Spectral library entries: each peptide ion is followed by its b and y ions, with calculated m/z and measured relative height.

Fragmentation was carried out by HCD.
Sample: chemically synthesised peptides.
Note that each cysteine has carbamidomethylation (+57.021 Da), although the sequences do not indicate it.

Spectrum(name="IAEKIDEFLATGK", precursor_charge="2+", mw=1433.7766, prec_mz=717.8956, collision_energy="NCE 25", peakList=[(147.113,17.00,"y1"),(185.128,42.99,"b2"),(204.134,38.99,"y2"),(305.182,52.00,"y3"),(314.171,29.00,"b3"),(376.219,39.99,"y4"),(442.266,32.01,"b4"),(473.748,2.00,"b8 2+"),(489.303,14.00,"y5"),(530.290,3.00,"b9 2+"),(555.350,45.00,"b5"),(561.314,50.98,"y10 2+"),(565.808,1.00,"b10 2+"),(616.332,2.00,"b11 2+"),(625.835,91.02,"y11 2+"),(636.372,22.00,"y6"),(644.843,1.00,"b12 2+"),(661.354,87.99,"y12 2+"),(670.377,18.01,"b6"),(765.414,24.00,"y7"),(799.420,12.00,"b7"),(880.441,93.02,"y8"),(946.488,18.01,"b8"),(993.525,100.00,"y9"),(1059.572,16.00,"b9"),(1121.620,25.00,"y10"),(1130.609,18.99,"b10"),(1231.657,11.00,"b11"),(1250.663,18.01,"y11"),(1288.678,6.00,"b12"),(1321.700,5.00,"y12")])

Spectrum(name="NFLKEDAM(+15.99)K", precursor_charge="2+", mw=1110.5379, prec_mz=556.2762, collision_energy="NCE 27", peakList=[(147.113,24.00,"y1"),(262.119,87.99,"b2"),(294.148,10.00,"y2"),(365.185,37.99,"y3"),(369.179,5.00,"y6 2+"),(375.203,54.00,"b3"),(425.721,34.01,"y7 2+"),(480.212,17.00,"y4"),(483.223,3.00,"b8 2+"),(499.255,47.00,"y8 2+"),(503.298,3.00,"b4"),(609.255,52.00,"y5"),(632.340,6.00,"b5"),(737.350,87.01,"y6"),(747.367,31.01,"b6"),(818.404,12.00,"b7"),(850.434,100.00,"y7"),(965.440,12.00,"b8"),(997.502,3.00,"y8")])

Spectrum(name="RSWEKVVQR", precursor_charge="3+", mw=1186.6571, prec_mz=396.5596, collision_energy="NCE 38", peakList=[(175.119,52.00,"y1"),(244.140,14.00,"b2"),(303.178,28.00,"y2"),(315.208,1.00,"y5 2+"),(393.716,7.00,"b6 2+"),(402.246,100.00,"y3"),(430.220,30.00,"b3"),(501.314,79.98,"y4"),(559.262,47.00,"b4"),(629.409,15.00,"y5"),(687.357,30.00,"b5"),(758.452,5.00,"y6"),(786.426,1.00,"b6")])

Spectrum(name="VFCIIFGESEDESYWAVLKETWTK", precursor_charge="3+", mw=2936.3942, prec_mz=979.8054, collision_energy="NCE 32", peakList=[(147.113,10.00,"y1"),(247.144,28.00,"b2"),(248.160,21.00,"y2"),(407.175,100.00,"b3"),(434.240,18.01,"y3"),(520.259,28.00,"b4"),(535.287,24.00,"y4"),(633.343,8.00,"b5"),(664.330,18.01,"y5"),(792.425,27.00,"y6"),(905.509,37.99,"y7"),(986.470,10.00,"y16 2+"),(1004.578,25.00,"y8"),(1075.615,38.99,"y9"),(1079.502,23.00,"y18 2+"),(1153.037,18.01,"y19 2+"),(1209.579,10.00,"y20 2+"),(1261.694,25.00,"y10"),(1424.757,15.00,"y11"),(1511.789,10.00,"y12"),(1640.832,5.00,"y13")])

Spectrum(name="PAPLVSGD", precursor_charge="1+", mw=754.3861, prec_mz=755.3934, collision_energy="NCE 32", peakList=[(169.097,26.00,"b2"),(191.066,4.00,"y2"),(266.150,32.01,"b3"),(278.098,10.00,"y3"),(377.167,14.00,"y4"),(379.234,79.00,"b4"),(478.302,33.01,"b5"),(490.251,4.00,"y5"),(565.334,13.00,"b6"),(587.304,100.00,"y6"),(658.341,9.00,"y7")])

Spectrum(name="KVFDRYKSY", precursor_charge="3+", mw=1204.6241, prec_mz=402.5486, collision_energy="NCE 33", peakList=[(182.081,100.00,"y1"),(228.171,3.12,"b2"),(269.113,54.17,"y2"),(358.690,10.41,"y5 2+"),(397.208,21.87,"y3"),(405.219,7.29,"b6 2+"),(416.203,5.21,"y6 2+"),(489.738,39.57,"y7 2+"),(539.272,33.34,"y8 2+"),(560.271,4.17,"y4"),(716.373,11.46,"y5"),(809.430,81.23,"b6"),(831.400,50.00,"y6"),(978.468,64.60,"y7")])

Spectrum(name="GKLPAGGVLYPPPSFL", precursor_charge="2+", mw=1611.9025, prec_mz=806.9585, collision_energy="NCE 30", peakList=[(186.124,7.00,"b2"),(279.170,15.00,"y2"),(299.208,7.00,"b3"),(366.202,1.00,"y3"),(463.255,16.00,"y4"),(467.298,6.00,"b5"),(524.319,1.00,"b6"),(527.308,4.00,"b11 2+"),(560.308,50.00,"y5"),(575.835,4.00,"b12 2+"),(581.341,1.00,"b7"),(624.361,1.00,"b13 2+"),(657.361,100.00,"y6"),(680.409,5.00,"b8"),(793.493,7.00,"b9"),(820.424,4.00,"y7"),(956.556,42.99,"b10"),(1053.609,6.00,"b11"),(1150.662,3.00,"b12"),(1334.747,3.00,"b14")])

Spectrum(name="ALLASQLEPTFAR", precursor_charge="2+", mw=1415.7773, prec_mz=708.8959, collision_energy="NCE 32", peakList=[(175.119,8.00,"y1"),(185.128,74.02,"b2"),(246.156,5.00,"y2"),(298.213,56.01,"b3"),(369.250,11.00,"b4"),(393.224,3.00,"y3"),(456.282,4.00,"b5"),(494.272,3.00,"y4"),(524.775,1.00,"y9 2+"),(584.340,5.00,"b6"),(591.325,100.00,"y5"),(697.424,3.00,"b7"),(720.367,56.01,"y6"),(833.452,64.01,"y7"),(961.510,29.00,"y8"),(1048.542,79.98,"y9"),(1119.579,56.01,"y10"),(1232.663,12.00,"y11")])

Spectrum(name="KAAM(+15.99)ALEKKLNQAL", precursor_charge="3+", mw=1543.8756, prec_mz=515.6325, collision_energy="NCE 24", peakList=[(132.102,31.32,"y1"),(200.139,3.03,"b2"),(203.139,25.24,"y2"),(209.610,3.03,"b4 2+"),(245.128,4.04,"b5 2+"),(271.176,1.01,"b3"),(301.670,13.13,"b6 2+"),(331.198,2.02,"y3"),(366.191,4.04,"b7 2+"),(407.761,8.08,"y7 2+"),(418.212,4.04,"b4"),(489.249,39.40,"b5"),(550.828,13.13,"b10 2+"),(602.333,11.11,"b6"),(607.850,17.18,"b11 2+"),(637.860,2.02,"y11 2+"),(671.879,36.35,"b12 2+"),(673.379,28.27,"y12 2+"),(686.420,7.07,"y6"),(707.398,49.49,"b13 2+"),(708.898,100.00,"y13 2+"),(731.376,9.09,"b7"),(814.515,6.06,"y7"),(943.557,6.06,"y8")])

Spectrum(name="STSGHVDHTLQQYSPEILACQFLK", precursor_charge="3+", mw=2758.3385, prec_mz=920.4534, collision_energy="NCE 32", peakList=[(147.113,9.00,"y1"),(189.087,7.00,"b2"),(260.197,7.00,"y2"),(407.265,10.00,"y3"),(411.180,6.00,"b8 2+"),(461.704,25.00,"b9 2+"),(470.199,13.00,"b5"),(518.246,14.00,"b10 2+"),(535.324,11.00,"y4"),(569.268,14.00,"b6"),(582.276,64.01,"b11 2+"),(609.831,16.00,"y10 2+"),(646.305,89.01,"b12 2+"),(684.295,13.00,"b7"),(695.354,33.01,"y5"),(727.837,18.99,"b13 2+"),(766.392,50.98,"y6"),(771.353,21.00,"b14 2+"),(819.879,6.00,"b15 2+"),(821.354,18.01,"b8"),(879.476,48.00,"y7"),(884.400,12.00,"b16 2+"),(922.401,23.00,"b9"),(940.942,5.00,"b17 2+"),(992.560,28.00,"y8"),(1035.485,30.00,"b10"),(1121.602,16.00,"y9"),(1163.544,31.01,"b11"),(1218.655,100.00,"y10"),(1291.603,17.00,"b12"),(1305.687,34.01,"y11"),(1454.666,11.00,"b13"),(1468.750,14.00,"y12"),(1541.698,8.00,"b14"),(1596.809,4.00,"y13")])

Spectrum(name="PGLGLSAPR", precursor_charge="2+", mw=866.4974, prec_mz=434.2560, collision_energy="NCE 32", peakList=[(155.081,68.99,"b2"),(175.119,6.00,"y1"),(268.166,11.00,"b3"),(272.172,7.00,"y2"),(325.187,11.00,"b4"),(343.209,7.00,"y3"),(430.241,37.99,"y4"),(438.271,2.00,"b5"),(543.325,16.00,"y5"),(600.346,87.99,"y6"),(713.430,38.99,"y7"),(770.452,100.00,"y8")])

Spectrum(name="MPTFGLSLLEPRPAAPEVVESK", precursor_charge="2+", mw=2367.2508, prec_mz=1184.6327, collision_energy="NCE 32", peakList=[(147.113,7.00,"y1"),(234.145,37.99,"y2"),(330.148,30.00,"b3"),(363.187,21.00,"y3"),(462.256,25.00,"y4"),(561.324,13.00,"y5"),(787.420,29.00,"y7"),(847.438,12.00,"b8"),(946.528,20.00,"y18 2+"),(1020.062,18.01,"y19 2+"),(1026.547,13.00,"y10"),(1089.565,18.99,"b10"),(1119.112,24.00,"y21 2+"),(1279.700,100.00,"y12"),(1408.743,26.00,"y13"),(1521.827,30.00,"y14"),(1581.846,17.00,"b15"),(1634.911,24.00,"y15"),(1721.943,34.01,"y16"),(1892.049,20.00,"y18")])